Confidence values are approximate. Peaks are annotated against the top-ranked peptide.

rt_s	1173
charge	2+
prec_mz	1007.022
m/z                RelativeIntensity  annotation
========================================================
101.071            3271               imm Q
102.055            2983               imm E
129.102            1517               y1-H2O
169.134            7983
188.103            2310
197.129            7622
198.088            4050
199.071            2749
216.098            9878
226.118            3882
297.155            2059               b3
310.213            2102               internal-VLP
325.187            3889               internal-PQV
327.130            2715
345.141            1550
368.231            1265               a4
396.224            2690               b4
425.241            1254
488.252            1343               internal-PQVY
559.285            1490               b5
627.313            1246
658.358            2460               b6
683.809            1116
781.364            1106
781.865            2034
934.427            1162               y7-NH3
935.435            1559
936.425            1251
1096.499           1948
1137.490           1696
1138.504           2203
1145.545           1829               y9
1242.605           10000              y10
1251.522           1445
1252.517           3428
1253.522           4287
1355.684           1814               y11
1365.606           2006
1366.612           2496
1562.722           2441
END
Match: APQVYVLPPPEEE(cam)MTKK [10%]; alternatively APQVYVLPPPEEEM(cam)TKK [10%]; alternatively APQVYVLPPPEE(cam)EMTKK [10%]; alternatively APQVYVLPPPE(cam)EEMTKK [5%]
Observed mass: 2012.029 Da

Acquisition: The peptides come from proteins digested with trypsin. Setup: Q Exactive HF, HCD.